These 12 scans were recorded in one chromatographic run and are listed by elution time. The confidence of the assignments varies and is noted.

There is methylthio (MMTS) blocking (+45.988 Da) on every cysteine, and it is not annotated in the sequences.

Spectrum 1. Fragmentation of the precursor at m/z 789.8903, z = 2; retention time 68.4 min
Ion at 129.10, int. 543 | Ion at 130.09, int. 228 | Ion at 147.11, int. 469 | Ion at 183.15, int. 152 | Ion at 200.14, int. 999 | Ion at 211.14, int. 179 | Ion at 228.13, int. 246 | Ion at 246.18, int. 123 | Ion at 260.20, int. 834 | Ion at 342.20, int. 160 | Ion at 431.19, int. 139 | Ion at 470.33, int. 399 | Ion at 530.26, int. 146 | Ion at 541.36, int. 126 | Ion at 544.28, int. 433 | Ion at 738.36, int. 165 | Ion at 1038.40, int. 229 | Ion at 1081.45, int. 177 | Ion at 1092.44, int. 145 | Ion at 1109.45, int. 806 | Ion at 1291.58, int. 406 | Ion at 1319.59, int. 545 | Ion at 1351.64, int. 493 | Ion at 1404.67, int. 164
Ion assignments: 147.11 y1 +K, 260.20 y2 +L, 470.33 y4 +PI, 541.36 y5 +A, 1351.64 y12, 228.13 b2 +NI, 1038.40 b9, 1109.45 b10 +A, 1319.59 b12 +PI, 129.10 y1-H2O, 130.09 y1-NH3, 1092.44 b10-NH3, 200.14 a2, 1081.45 a10, 1291.58 a12, 183.15 internal PI-CO, 211.14 internal PI
Peptide: NINTNDSQEAPILK plus a sodium ion in place of a proton (+21.982 Da), site not determined
Assignment confidence: 0.40
Runners-up: none

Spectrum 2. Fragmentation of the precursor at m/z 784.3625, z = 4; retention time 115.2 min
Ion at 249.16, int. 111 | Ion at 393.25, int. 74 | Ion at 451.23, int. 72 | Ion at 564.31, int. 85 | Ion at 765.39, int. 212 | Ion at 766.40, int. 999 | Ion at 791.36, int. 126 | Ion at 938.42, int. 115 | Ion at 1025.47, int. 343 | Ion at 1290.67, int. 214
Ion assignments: 791.36 y7, 938.42 y8 +F, 1025.47 y9 +S, 451.23 b4, 564.31 b5 +L
Peptide: IAHELPNAYHDYLNDNDISFDGSHFTK as its M+1 isotope
Assignment confidence: 0.55
Runners-up: none

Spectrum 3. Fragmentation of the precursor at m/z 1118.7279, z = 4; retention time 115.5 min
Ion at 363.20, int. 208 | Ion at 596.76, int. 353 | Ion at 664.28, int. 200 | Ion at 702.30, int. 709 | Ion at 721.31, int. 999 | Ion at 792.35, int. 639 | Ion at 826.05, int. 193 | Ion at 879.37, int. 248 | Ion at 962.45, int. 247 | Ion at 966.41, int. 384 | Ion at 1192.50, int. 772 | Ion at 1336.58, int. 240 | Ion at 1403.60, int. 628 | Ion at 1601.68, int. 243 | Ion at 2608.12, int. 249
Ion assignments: 363.20 y3 +TSR, 664.28 y6 +ADD, 721.31 y7 +G, 792.35 y8 +A, 966.41 y10 +SS, 1192.50 y12 +PE, 596.76 y12(2+), 1403.60 y14 +PN, 702.30 y14(2+), 962.45 b7
Peptide: KNQQNYWDEEFEEDAAQNEEISATPTPNPESSAGADDTSR as its M+1 isotope
Assignment confidence: 0.50
Runners-up: KNQQNYWDEEFEEDAAQN(deam)EEISATPTPNPESSAGADDTSR (prob. 0.25); KNQQNYWDEEFEEDAAQ(deam)NEEISATPTPNPESSAGADDTSR (prob. 0.05)
Taxon: Saccharomyces cerevisiae

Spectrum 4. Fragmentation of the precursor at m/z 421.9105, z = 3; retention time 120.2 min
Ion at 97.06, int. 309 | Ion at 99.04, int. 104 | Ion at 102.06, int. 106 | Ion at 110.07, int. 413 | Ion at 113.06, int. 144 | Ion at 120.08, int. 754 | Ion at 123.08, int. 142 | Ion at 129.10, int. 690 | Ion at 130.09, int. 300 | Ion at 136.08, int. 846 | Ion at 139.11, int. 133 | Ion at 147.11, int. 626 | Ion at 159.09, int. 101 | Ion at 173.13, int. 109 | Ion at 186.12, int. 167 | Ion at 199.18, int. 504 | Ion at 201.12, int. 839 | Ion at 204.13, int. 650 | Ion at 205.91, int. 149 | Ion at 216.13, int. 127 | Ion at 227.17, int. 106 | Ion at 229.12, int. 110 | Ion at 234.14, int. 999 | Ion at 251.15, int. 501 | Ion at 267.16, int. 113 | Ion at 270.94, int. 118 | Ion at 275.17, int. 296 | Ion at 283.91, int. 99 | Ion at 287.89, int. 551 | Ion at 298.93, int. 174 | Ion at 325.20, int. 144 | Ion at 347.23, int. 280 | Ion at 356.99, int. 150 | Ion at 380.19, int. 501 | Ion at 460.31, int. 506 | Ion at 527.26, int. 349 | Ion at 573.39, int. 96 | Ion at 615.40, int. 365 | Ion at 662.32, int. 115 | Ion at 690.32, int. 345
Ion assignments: 147.11 y1 +K, 234.14 y2 +S, 347.23 y3 +I, 460.31 y4 +L, 573.39 y5 +L, 251.15 b2 +LH, 380.19 b3 +E, 527.26 b4 +F, 690.32 b5 +Y, 129.10 y1-H2O, 130.09 y1-NH3, 216.13 y2-H2O, 662.32 a5, 173.13 internal IS-CO, 199.18 internal LL-CO, 201.12 internal IS, 227.17 internal LL, 102.06 Imm-E, 110.07 Imm-H, 120.08 Imm-F, 136.08 Imm-Y
Peptide: LHEFYLLISK as its M+1 isotope
Assignment confidence: 0.99
Runners-up: none
Mods: none | Formula: C62H95N13O15 | Calculated monoisotopic mass: 1261.7071 Da | Share of listed intensity explained: 69% | Cleavages seen: 8 of 9 | Taxon: Saccharomyces cerevisiae

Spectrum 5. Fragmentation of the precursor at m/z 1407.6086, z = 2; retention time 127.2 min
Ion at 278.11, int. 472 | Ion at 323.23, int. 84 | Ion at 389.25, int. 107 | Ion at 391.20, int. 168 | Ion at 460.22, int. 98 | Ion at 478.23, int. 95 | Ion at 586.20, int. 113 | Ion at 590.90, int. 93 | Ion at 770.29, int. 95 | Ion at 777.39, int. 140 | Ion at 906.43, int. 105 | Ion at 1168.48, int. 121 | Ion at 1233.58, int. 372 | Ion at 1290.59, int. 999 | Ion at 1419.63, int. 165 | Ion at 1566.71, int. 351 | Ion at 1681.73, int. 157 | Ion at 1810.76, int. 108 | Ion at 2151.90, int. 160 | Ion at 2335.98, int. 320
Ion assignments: 389.25 y3 +TLR, 777.39 y6 +EMQ, 906.43 y7 +E, 1233.58 y10 +PTE, 1290.59 y11 +G, 1419.63 y12 +E, 1566.71 y13 +F, 1681.73 y14 +D, 1810.76 y15 +E, 2151.90 y18 +PED, 2335.98 y20 +PS, 1168.48 y20(2+), 278.11 b2 +YN, 391.20 b3 +L, 478.23 b4 +S, 460.22 b4-H2O, 586.20 internal PEDED
Peptide: YNLSPSPEDEDFEGPTEEEMQTLR as its M+1 isotope
Assignment confidence: 0.99
Runners-up: none
Mods: none | Formula: C119H177N29O48S | Calculated monoisotopic mass: 2812.2021 Da | Share of listed intensity explained: 94% | Cleavages seen: 13 of 23 | Taxon: Saccharomyces cerevisiae

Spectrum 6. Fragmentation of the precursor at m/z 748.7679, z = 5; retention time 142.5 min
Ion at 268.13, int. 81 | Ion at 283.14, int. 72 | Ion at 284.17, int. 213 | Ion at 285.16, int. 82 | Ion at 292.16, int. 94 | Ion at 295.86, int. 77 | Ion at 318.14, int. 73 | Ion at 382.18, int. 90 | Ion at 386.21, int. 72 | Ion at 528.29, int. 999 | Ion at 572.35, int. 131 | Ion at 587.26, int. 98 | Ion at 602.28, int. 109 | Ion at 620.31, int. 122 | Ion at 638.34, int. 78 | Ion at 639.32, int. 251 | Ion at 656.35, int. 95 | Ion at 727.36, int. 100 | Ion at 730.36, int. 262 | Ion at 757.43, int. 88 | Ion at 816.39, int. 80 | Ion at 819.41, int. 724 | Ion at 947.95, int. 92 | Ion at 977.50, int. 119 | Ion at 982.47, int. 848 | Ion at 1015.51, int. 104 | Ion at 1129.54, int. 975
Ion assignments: 284.17 y2 +HK, 528.29 y4 +PF, 656.35 y5 +Q, 819.41 y6 +Y, 982.47 y7 +Y, 1129.54 y8 +F, 816.39 y13(2+), 285.16 b3 +NVA, 386.21 b4 +T, 639.32 y5-NH3, 268.13 b3-NH3, 292.16 internal YK, 382.18 internal PFH
Peptide: NVATYKPIDENNKDLIYDTSNSLFYYQPFHK as its M+2 isotope
Assignment confidence: 0.60
Runners-up: NVATYKPIDEN(deam)NKDLIYDTSNSLFYYQPFHK as its M+1 isotope (prob. 0.10); NVATYKPIDENN(deam)KDLIYDTSNSLFYYQPFHK as its M+1 isotope (prob. 0.10)
Taxon: Saccharomyces cerevisiae

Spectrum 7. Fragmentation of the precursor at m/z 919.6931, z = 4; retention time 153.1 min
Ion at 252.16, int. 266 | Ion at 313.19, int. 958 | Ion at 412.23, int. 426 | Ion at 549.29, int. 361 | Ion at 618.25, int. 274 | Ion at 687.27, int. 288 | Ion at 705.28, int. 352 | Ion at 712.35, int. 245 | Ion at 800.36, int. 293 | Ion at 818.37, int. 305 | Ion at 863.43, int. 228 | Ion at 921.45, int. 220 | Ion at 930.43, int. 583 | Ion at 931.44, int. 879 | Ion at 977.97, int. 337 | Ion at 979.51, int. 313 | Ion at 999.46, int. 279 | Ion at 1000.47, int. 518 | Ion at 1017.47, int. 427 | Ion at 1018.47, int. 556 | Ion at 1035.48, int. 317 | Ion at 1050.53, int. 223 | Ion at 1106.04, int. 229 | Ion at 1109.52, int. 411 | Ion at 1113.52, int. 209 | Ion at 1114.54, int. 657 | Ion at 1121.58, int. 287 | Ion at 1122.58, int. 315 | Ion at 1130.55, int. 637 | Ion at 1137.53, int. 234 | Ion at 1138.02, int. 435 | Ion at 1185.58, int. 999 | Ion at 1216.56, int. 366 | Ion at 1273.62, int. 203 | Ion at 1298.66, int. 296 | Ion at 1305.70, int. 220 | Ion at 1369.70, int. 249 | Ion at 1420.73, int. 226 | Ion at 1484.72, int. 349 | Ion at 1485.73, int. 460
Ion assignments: 412.23 y3 +HQK, 549.29 y4 +H, 712.35 y5 +Y, 1114.54 y9, 1185.58 y10 +A, 1298.66 y11 +I, 1369.70 y12 +A, 1484.72 y13 +D, 863.43 y15(2+) +QI, 977.97 y17(2+) +ND, 1035.48 y18(2+) +D, 1137.53 y20(2+) +GF, 1216.56 y22(2+) +SA, 313.19 b3 +VNV, 930.43 b9, 1017.47 b10 +S, 1130.55 b11 +L, 979.51 y8-CH4SO, 1121.58 y10-CH4SO, 1305.70 y12-CH4SO, 1420.73 y13-CH4SO, 999.46 b10-H2O, 1113.52 b11-NH3, 618.25 internal PN(deam)GAYN, 1000.47 b10-H2O iso1, 1018.47 b10 iso1, 1122.58 y10-CH4SO iso1, 1138.02 y20(2+) iso1, 1485.73 y13 iso1
Peptide: VNVPN(deam)GAYNSLISAGFDNDQIDAIAAIM(ox)AYHHQK as its M+1 isotope
Assignment confidence: 0.80
Runners-up: VNVPNGAYN(deam)SLISAGFDNDQIDAIAAIM(ox)AYHHQK as its M+1 isotope (prob. 0.10)
Taxon: Saccharomyces cerevisiae

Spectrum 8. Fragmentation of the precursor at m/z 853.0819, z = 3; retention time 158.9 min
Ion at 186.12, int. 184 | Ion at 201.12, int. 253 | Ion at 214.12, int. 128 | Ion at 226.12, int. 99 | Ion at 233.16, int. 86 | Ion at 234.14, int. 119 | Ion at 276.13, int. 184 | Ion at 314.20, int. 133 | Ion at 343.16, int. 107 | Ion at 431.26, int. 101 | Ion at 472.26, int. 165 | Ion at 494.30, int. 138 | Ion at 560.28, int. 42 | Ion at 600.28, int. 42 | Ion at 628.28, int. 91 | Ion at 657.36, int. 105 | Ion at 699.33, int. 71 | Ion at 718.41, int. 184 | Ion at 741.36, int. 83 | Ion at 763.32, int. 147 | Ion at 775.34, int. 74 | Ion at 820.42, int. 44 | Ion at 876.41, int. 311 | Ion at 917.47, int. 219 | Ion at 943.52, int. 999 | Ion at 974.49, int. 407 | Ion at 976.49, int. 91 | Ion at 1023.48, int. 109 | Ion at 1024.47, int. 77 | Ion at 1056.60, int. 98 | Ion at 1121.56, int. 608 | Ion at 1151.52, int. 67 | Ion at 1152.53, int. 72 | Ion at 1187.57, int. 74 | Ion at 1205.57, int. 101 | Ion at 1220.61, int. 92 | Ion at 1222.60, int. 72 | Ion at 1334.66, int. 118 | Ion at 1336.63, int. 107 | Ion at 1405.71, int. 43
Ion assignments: 234.14 y2 +SK, 494.30 y4 +FI, 657.36 y5 +Y, 820.42 y6 +Y, 917.47 y7 +P, 974.49 y8 +G, 1121.56 y9 +F, 1334.66 y11 +NV, 1405.71 y12 +A, 763.32 b7, 876.41 b8 +I, 1023.48 b9 +F, 1151.52 b10 +Q, 1205.57 b21(2+), 699.33 b7-CH4SO, 186.12 internal NV-CO, 201.12 internal IS, 214.12 internal NV, 276.13 internal FQ, 1152.53 b10 iso1
Peptide: SKDDM(ox)GLIFQANVFGPYYFISK as its M+1 isotope
Assignment confidence: 0.55
Runners-up: SKDDM(ox)GLIFQ(deam)ANVFGPYYFISK (prob. 0.30); SKDDM(ox)GLIFQAN(deam)VFGPYYFISK (prob. 0.05)
Taxon: Saccharomyces cerevisiae

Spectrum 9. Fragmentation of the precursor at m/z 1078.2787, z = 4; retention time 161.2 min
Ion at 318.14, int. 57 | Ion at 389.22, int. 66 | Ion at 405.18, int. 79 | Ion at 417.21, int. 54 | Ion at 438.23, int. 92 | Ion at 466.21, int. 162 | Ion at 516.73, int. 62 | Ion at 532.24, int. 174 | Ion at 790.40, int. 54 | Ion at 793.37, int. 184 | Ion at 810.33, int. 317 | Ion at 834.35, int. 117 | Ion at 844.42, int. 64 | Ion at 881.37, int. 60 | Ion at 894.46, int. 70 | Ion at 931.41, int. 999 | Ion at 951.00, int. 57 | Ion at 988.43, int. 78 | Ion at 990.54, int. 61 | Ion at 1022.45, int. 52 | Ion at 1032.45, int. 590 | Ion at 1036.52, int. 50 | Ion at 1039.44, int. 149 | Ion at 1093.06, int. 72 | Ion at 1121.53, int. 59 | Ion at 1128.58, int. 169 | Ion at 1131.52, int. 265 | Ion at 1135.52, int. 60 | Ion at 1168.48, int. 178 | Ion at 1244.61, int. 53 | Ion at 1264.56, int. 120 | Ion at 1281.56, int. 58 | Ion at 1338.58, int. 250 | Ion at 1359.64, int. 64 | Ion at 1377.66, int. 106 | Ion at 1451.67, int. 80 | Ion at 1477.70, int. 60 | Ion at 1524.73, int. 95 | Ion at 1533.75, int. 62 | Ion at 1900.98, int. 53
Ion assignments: 834.35 y7, 931.41 y8 +P, 466.21 y8(2+), 1032.45 y9 +T, 516.73 y9(2+), 1131.52 y10 +V, 1244.61 y11 +L, 1359.64 y12 +D, 790.40 b7, 844.42 b15(2+), 1036.52 b19(2+), 1093.06 b20(2+) +I, 1128.58 b21(2+) +A, 1524.73 b28-NH3(2+), 318.14 internal PGY, 417.21 internal PGYV, 532.24 internal PGYVD
Peptide: SFKDQALSNAHFLLDVLN(deam)GIAPGYVDYDLVTPGNTEEER as its M+1 isotope
Assignment confidence: 0.75
Runners-up: SFKDQALSN(deam)AHFLLDVLNGIAPGYVDYDLVTPGNTEEER as its M+1 isotope (prob. 0.15)
Taxon: Saccharomyces cerevisiae

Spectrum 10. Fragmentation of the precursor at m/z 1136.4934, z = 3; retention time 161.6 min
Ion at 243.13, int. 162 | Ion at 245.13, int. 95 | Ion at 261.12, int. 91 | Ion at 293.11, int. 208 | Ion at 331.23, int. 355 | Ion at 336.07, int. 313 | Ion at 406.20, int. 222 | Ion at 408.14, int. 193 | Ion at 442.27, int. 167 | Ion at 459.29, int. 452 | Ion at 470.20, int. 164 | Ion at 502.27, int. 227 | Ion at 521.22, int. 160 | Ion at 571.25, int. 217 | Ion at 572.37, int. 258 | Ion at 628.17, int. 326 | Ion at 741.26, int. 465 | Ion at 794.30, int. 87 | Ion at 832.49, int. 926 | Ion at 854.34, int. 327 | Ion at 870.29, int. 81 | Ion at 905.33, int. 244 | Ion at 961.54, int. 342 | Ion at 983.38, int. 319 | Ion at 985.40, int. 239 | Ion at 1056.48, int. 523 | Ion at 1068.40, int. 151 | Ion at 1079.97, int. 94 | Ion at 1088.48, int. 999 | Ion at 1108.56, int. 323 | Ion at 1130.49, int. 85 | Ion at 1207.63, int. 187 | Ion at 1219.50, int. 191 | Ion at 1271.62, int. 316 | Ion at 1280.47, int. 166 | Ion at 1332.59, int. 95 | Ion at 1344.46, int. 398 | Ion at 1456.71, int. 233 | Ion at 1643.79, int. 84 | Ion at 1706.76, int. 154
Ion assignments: 331.23 y3 +LAK, 459.29 y4 +Q, 572.37 y5 +L, 832.49 y7 +PY, 961.54 y8 +E, 1108.56 y9 +M(ox), 1271.62 y10 +Y, 1456.71 y12 +GQ, 1706.76 y14 +TC, 1088.48 y19(2+), 336.07 b3 +CAD, 628.17 b5 +YE, 741.26 b6 +L, 854.34 b7 +L, 983.38 b8 +E, 442.27 y4-NH3, 1207.63 y10-CH4SO, 1056.48 y19-CH4SO(2+), 1079.97 y19-NH3(2+), 243.13 internal EL, 261.12 internal PY, 293.11 internal YE, 406.20 internal YEL, 408.14 internal DYE, 470.20 internal PPSGM, 502.27 internal PYLQ, 521.22 internal DYEL, 571.25 internal PPSGMT
Peptide: CADYELLEFTPPSGMTCGQYM(ox)EPYLQLAK as its M+1 isotope
Assignment confidence: 0.99
Runners-up: none
Mods: oxidation on M21 | Formula: C149H224N32O47S6 | Calculated monoisotopic mass: 3405.4446 Da | Share of listed intensity explained: 82% | Cleavages seen: 15 of 28 | Taxon: Saccharomyces cerevisiae

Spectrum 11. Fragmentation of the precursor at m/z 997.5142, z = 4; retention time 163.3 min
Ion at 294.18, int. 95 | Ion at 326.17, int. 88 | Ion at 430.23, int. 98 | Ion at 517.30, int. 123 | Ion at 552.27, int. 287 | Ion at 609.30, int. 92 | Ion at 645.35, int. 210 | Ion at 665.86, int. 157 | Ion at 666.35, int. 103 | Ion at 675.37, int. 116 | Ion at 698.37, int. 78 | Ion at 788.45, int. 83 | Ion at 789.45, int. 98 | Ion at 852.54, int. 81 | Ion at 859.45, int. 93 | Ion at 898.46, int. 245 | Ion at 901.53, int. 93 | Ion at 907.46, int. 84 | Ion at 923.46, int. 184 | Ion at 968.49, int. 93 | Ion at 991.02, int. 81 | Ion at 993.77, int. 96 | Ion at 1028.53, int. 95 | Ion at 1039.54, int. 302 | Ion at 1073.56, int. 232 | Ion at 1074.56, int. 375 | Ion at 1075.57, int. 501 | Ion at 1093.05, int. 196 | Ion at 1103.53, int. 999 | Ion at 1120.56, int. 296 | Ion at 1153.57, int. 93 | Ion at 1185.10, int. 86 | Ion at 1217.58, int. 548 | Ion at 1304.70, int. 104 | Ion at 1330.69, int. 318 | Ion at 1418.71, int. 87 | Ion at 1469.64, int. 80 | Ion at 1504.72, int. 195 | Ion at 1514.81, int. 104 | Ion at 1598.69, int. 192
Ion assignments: 517.30 y4, 645.35 y5 +Q, 859.45 y7 +DV, 430.23 y7(2+), 1103.53 y9 +PM(ox), 552.27 y9(2+), 1217.58 y10 +N, 609.30 y10(2+), 1330.69 y11 +L, 1504.72 y13 +SS, 698.37 b7, 1304.70 b12, 1514.81 b14 +PL, 1185.10 b22(2+), 1039.54 y9-CH4SO, 1153.57 y10-CH4SO, 923.46 b9-H2O, 991.02 b19-NH3(2+), 326.17 internal PLD
Peptide: IAPITSDENLHLPLPLDASIEEISSLNPM(ox)DVQLEQK as its M+1 isotope
Assignment confidence: 0.90
Runners-up: none
Mods: oxidation on M29 | Formula: C174H285N43O61S | Calculated monoisotopic mass: 3985.0242 Da | Share of listed intensity explained: 55% | Cleavages seen: 11 of 35 | Taxon: Saccharomyces cerevisiae

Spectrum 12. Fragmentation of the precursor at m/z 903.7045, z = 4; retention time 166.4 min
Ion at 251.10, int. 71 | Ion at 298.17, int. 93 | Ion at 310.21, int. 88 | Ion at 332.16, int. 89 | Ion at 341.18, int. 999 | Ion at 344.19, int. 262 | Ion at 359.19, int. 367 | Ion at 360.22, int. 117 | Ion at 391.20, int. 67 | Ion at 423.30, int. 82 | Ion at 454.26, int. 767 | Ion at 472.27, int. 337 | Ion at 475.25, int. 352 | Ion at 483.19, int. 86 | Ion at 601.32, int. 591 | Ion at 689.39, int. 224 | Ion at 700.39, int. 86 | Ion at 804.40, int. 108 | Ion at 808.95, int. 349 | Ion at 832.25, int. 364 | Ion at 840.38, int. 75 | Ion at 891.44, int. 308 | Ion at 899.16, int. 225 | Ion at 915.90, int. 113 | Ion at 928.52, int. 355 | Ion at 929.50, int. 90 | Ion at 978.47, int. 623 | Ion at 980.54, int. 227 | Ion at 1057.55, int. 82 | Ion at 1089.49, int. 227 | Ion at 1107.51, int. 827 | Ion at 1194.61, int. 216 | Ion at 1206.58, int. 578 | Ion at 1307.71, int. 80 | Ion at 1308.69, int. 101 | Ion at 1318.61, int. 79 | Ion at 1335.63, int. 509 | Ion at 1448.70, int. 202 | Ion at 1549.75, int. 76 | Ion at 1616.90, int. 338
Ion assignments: 1057.55 y9, 1194.61 y10 +H, 1616.90 y14, 808.95 y14(2+), 980.54 y17(2+) +PFV, 391.20 b3 +LNY
Peptide: LNYWQDVYGFDYSPFVPLVLHEPIVDTVER as its M+1 isotope
Assignment confidence: 0.60
Runners-up: none

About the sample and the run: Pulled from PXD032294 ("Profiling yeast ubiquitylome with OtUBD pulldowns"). The sample was obtained from Saccharomyces cerevisiae. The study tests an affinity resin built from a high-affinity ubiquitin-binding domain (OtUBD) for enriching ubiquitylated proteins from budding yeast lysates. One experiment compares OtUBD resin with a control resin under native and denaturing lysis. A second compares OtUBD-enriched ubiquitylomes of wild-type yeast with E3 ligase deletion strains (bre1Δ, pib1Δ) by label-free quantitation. Sample details: material: whole cell lysate, affinity pulldown eluate; medium: YPD; time: mid-exponential phase. enzyme=trypsin. Acquisition instrument: Q Exactive.